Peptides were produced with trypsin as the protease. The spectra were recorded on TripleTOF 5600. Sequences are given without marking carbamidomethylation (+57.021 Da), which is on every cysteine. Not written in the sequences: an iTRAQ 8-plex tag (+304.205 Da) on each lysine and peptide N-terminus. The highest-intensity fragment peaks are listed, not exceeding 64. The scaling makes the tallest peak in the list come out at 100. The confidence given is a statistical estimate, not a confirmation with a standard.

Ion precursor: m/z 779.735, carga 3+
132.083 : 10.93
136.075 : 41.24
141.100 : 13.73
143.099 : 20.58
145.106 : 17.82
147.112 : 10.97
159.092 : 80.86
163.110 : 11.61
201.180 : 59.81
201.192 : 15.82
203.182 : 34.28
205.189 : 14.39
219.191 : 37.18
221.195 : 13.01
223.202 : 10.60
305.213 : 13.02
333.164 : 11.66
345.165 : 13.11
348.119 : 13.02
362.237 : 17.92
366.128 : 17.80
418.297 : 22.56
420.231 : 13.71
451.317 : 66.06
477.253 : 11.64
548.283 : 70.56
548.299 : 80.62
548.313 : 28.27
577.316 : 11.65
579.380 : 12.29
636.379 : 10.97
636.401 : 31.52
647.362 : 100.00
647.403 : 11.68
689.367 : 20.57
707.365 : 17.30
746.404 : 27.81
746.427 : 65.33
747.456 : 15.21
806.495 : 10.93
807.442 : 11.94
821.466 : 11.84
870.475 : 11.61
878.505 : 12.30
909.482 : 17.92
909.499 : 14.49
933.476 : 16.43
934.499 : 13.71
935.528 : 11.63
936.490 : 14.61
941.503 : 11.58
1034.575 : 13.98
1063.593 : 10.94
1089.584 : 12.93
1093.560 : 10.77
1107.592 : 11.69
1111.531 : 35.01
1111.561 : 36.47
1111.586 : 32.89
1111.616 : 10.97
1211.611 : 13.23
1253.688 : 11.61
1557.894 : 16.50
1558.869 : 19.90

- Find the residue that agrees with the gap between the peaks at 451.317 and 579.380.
  Difference 128.063, in line with glutamine (Q) (residue mass 128.059).

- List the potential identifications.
  GADVVYSDVWASM(+15.99)GQK (confidence 0.99)

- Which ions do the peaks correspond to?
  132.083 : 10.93 n/a
136.075 : 41.24 imm(Y)
141.100 : 13.73 n/a
143.099 : 20.58 n/a
145.106 : 17.82 n/a
147.112 : 10.97 n/a
159.092 : 80.86 imm(W)
163.110 : 11.61 n/a
201.180 : 59.81 n/a
201.192 : 15.82 n/a
203.182 : 34.28 n/a
205.189 : 14.39 n/a
219.191 : 37.18 n/a
221.195 : 13.01 n/a
223.202 : 10.60 n/a
305.213 : 13.02 whole tag
333.164 : 11.66 n/a
345.165 : 13.11 n/a
348.119 : 13.02 YSD-H2O internal
362.237 : 17.92 b1
366.128 : 17.80 YSD internal
418.297 : 22.56 n/a
420.231 : 13.71 n/a
451.317 : 66.06 y1
477.253 : 11.64 n/a
548.283 : 70.56 n/a
548.299 : 80.62 b3
548.313 : 28.27 n/a
577.316 : 11.65 n/a
579.380 : 12.29 y2
636.379 : 10.97 n/a
636.401 : 31.52 y3
647.362 : 100.00 b4
647.403 : 11.68 n/a
689.367 : 20.57 n/a
707.365 : 17.30 n/a
746.404 : 27.81 n/a
746.427 : 65.33 b5
747.456 : 15.21 n/a
806.495 : 10.93 n/a
807.442 : 11.94 n/a
821.466 : 11.84 n/a
870.475 : 11.61 y5
878.505 : 12.30 n/a
909.482 : 17.92 n/a
909.499 : 14.49 b6
933.476 : 16.43 n/a
934.499 : 13.71 n/a
935.528 : 11.63 n/a
936.490 : 14.61 n/a
941.503 : 11.58 y6
1034.575 : 13.98 n/a
1063.593 : 10.94 y7-CH4SO
1089.584 : 12.93 n/a
1093.560 : 10.77 b8-H2O
1107.592 : 11.69 n/a
1111.531 : 35.01 n/a
1111.561 : 36.47 b8
1111.586 : 32.89 n/a
1111.616 : 10.97 n/a
1211.611 : 13.23 n/a
1253.688 : 11.61 n/a
1557.894 : 16.50 n/a
1558.869 : 19.90 n/a

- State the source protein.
  ornithine carbamoyltransferase (Ahy_B06g086135, A0A444YWV9), residues 349 to 364.

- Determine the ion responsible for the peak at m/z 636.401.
  At m/z 636.401 the ion is y3, which denotes the last 3 residues (GQK), charge 1+.

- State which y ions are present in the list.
  y1, y2, y3, y5 and y6.

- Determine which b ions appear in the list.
  b1, b3, b4, b5, b6 and b8.